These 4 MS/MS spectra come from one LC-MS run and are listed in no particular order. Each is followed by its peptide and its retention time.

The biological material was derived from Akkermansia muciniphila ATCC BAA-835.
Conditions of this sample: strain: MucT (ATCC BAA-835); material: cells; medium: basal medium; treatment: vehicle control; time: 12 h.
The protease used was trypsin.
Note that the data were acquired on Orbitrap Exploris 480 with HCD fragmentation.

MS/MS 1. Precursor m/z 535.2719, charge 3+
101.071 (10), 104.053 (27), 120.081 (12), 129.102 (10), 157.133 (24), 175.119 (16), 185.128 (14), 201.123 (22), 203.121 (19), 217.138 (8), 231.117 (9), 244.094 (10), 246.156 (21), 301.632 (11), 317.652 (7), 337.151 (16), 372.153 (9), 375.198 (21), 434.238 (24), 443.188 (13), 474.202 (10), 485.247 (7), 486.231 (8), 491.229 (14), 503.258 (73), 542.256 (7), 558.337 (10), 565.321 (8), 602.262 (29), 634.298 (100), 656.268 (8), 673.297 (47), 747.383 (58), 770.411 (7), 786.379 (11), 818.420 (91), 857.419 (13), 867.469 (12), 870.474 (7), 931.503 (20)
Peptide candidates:
  MVDQQAIALMQEAR (0.99)
Fragment ions:
  101.071 imm. Q
  104.053 imm. M
  157.133 internal AI-CO
  175.119 y1
  185.128 internal AI
  203.121 a2
  231.117 b2
  244.094 internal DQ
  246.156 y2
  317.652 y5 2+
  372.153 internal DQQ
  375.198 y3
  443.188 internal DQQA
  474.202 b4
  485.247 y4-H2O
  486.231 y4-NH3
  503.258 y4
  602.262 b5
  634.298 y5
  656.268 b6-NH3
  673.297 b6
  747.383 y6
  786.379 b7
  818.420 y7
  857.419 b8
  931.503 y8
RT: 32.6 min

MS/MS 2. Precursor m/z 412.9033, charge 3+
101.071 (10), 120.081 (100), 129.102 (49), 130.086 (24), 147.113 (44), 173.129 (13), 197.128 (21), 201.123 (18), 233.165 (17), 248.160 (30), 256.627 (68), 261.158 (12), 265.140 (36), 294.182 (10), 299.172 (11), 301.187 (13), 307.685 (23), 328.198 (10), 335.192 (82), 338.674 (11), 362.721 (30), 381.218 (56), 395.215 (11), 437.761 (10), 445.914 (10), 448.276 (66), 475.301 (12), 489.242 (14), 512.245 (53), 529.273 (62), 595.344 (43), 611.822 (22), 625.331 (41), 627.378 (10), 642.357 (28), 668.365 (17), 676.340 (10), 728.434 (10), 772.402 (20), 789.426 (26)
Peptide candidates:
  KREDIFISTK (0.99)
Fragment ions:
  120.081 imm. F
  129.102 y1-H2O
  130.086 y1-NH3
  147.113 y1
  173.129 internal IS-CO
  201.123 internal IS
  233.165 internal IF-CO
  248.160 y2
  256.627 b4-NH3 2+
  261.158 internal IF
  265.140 b4 2+
  335.192 y3
  395.215 b6 2+
  448.276 y4
  512.245 b4-NH3
  529.273 b4
  595.344 y5
  625.331 b5-NH3
  642.357 b5
  772.402 b6-NH3
  789.426 b6
RT: 14.3 min

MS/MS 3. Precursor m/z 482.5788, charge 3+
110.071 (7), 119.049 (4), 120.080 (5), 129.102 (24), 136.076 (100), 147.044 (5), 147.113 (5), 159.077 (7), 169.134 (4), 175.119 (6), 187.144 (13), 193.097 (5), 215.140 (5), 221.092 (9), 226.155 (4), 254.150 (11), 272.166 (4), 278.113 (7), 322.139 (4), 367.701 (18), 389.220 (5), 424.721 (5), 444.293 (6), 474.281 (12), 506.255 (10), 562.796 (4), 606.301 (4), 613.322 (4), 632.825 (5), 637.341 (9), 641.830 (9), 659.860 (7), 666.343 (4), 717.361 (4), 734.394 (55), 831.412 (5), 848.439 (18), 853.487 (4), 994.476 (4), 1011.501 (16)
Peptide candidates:
  YGTIYNPYNRGK (0.99)
Fragment ions:
  129.102 y1-H2O
  136.076 imm. Y
  147.113 y1
  159.077 internal GT
  187.144 internal TI-CO
  193.097 a2
  215.140 internal TI
  221.092 b2
  278.113 internal YN
  322.139 b3
  367.701 y6 2+
  424.721 y7 2+
  474.281 y4
  506.255 y8 2+
  562.796 y9 2+
  613.322 y10 2+
  632.825 y11-H2O 2+
  637.341 y5
  641.830 y11 2+
  734.394 y6
  831.412 y7-NH3
  848.439 y7
  994.476 y8-NH3
  1011.501 y8
RT: 19.5 min

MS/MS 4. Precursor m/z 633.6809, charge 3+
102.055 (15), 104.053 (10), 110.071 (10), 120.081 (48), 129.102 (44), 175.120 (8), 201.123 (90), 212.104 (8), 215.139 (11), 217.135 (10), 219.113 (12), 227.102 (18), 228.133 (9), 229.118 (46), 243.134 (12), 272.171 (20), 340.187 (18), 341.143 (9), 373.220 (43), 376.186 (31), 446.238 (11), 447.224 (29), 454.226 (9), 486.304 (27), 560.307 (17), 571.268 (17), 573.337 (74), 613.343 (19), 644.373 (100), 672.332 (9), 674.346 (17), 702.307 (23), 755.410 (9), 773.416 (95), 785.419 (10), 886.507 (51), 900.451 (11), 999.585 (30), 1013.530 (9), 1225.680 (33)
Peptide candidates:
  DLFALNPELLEASITPR (0.99)
Fragment ions:
  102.055 imm. E
  120.081 imm. F
  175.120 y1
  201.123 a2
  212.104 internal NP
  215.139 internal IT
  219.113 internal FA
  227.102 internal PE
  228.133 internal LN
  229.118 b2
  243.134 internal EL
  272.171 y2
  340.187 internal PEL
  341.143 internal NPE
  373.220 y3
  376.186 b3
  446.238 internal FALN
  447.224 b4
  454.226 internal LNPE
  486.304 y4
  560.307 b5
  573.337 y5
  613.343 y11 2+
  644.373 y6
  674.346 b6
  755.410 y7-H2O
  773.416 y7
  886.507 y8
  900.451 b8
  999.585 y9
  1013.530 b9
  1225.680 y11
RT: 52.5 min